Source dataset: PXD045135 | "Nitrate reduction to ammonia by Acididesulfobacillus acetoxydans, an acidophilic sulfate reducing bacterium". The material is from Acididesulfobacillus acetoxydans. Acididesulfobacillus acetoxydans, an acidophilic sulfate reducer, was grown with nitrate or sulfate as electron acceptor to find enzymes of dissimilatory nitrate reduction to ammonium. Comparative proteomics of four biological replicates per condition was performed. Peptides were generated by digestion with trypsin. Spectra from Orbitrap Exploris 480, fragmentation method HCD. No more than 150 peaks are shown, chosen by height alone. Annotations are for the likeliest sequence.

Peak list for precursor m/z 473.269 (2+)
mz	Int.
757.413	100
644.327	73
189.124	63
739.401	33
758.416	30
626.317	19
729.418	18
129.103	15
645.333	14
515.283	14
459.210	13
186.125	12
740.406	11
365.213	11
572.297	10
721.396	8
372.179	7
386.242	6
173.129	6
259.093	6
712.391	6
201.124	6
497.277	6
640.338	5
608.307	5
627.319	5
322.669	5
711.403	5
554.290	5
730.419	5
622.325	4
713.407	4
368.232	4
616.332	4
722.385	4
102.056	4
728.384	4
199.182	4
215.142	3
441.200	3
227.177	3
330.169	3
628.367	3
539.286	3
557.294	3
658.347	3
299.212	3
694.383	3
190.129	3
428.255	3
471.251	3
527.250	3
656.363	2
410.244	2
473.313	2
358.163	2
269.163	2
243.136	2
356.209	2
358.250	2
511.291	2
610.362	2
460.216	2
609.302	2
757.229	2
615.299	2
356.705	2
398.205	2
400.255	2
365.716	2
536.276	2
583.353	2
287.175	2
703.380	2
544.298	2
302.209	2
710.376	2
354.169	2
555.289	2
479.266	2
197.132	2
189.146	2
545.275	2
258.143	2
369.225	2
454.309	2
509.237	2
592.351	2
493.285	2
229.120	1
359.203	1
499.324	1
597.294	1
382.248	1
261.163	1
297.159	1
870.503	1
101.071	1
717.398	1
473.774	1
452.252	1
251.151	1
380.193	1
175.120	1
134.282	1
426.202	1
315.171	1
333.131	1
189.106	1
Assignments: 102.06 (imm(E)) | 173.13 (internal-TV-CO) | 186.13 (b2+) | 189.12 (y2+) | 190.13 (y2+ 13C) | 199.18 (internal-IL-CO) | 201.12 (internal-TV) | 215.14 (internal-EI-CO) | 227.18 (internal-IL) | 229.12 (internal-VE) | 243.14 (internal-EI) | 258.14 (b5++) | 259.09 (internal-EE) | 269.16 (b3-H2O+) | 287.18 (b3+) | 302.21 (y3+) | 322.67 (b6++) | 330.17 (internal-TVE) | 354.17 (internal-EEI-H2O) | 358.16 (internal-VEE) | 368.23 (b4-H2O+) | 372.18 (internal-EEI) | 386.24 (b4+) | 459.21 (internal-TVEE) | 460.22 (internal-TVEE 13C) | 497.28 (b5-H2O+) | 515.28 (b5+) | 616.33 (a6+) | 626.32 (b6-H2O+) | 627.32 (b6-H2O+ 13C) | 644.33 (b6+) | 645.33 (b6+ 13C) | 729.42 (a7+) | 730.42 (a7+ 13C) | 739.40 (b7-H2O+) | 740.41 (b7-H2O+ 13C) | 757.41 (b7+) | 758.42 (b7+ 13C) | 870.50 (b8+)
Likeliest peptide: GKTVEEILG
Conf.: 99%
PTMs: none; Chemical formula: C41H72N10O15; Theoretical neutral mass: 944.5179 Da; Share of listed intensity explained: 72%; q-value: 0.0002; From protein: Small ribosomal subunit protein uS5 (rpsE, A0A8S0W1Z3); Measured neutral mass: 944.523 Da; Residues the ladder does not order: G1-K2